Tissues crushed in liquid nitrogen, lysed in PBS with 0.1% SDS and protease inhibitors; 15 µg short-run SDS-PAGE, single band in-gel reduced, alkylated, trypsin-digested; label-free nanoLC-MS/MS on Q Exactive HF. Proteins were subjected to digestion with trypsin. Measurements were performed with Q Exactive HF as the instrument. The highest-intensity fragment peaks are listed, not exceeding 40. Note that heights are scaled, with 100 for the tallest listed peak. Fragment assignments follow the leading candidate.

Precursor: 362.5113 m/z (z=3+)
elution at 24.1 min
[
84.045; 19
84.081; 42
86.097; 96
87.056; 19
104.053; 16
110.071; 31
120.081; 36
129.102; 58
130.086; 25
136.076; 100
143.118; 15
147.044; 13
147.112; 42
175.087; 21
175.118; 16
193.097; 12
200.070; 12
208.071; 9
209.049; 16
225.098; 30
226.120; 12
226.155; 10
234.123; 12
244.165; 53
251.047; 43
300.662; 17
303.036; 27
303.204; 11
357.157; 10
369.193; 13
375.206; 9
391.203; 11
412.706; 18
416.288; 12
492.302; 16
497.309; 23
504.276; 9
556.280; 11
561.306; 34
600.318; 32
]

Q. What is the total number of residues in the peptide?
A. Peptide length = 9 residues.

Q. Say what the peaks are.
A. 147.11 [y1], 244.17 [y2], 375.21 [y3], 600.32 [y5], 300.66 [y5^2], 369.19 [y6^2], 412.71 [y7^2], 129.10 [y1-18], 130.09 [y1-17], 226.16 [y2-18], 87.06 [a1], 234.12 [a2], 357.16 [int PQM], 84.05 [imm. Q-17], 84.08 [imm. K-17], 104.05 [imm. M], 110.07 [imm. H], 120.08 [imm. F]

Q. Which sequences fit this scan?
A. NFSHPQMPK
Conf.: firm, 99%

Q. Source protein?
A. T-complex protein 1 subunit epsilon (100115898, A0A7M7G6V9), residues 234 to 242.

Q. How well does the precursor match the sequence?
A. -0.3 ppm, based on a calculated m/z of 362.5114.

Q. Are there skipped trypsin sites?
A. Missed cleavages: none.

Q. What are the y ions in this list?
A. y1, y2, y3, y5, y6 and y7.